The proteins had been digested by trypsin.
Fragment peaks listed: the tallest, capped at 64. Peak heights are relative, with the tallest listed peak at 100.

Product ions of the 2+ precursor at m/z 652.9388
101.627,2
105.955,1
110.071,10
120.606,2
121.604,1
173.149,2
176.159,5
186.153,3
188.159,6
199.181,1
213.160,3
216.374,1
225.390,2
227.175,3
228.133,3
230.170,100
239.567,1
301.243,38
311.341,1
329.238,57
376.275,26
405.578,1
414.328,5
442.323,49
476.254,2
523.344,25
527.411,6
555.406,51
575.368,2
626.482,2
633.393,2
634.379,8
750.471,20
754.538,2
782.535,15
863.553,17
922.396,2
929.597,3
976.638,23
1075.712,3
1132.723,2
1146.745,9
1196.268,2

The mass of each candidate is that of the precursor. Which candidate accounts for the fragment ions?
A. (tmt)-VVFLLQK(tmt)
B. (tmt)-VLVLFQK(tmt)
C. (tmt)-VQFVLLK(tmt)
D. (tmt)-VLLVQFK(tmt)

The answer is D, (tmt)-VLLVQFK(tmt). Series b and y, matched ions: 5 for A, 6 for B, 4 for C and 10 for D.

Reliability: probable
Marked peaks:
376.28  y1
523.34  y2
750.47  y4
863.55  y5
976.64  y6
329.24  b1
442.32  b2
555.41  b3
782.54  b5
929.60  b6
633.39  y3-H2O
634.38  y3-NH3
301.24  a1
414.33  a2
527.41  a3
754.54  a5
199.18  internal LL-CO
213.16  internal LV
227.18  internal LL
228.13  internal VQ
230.17  cleaved tag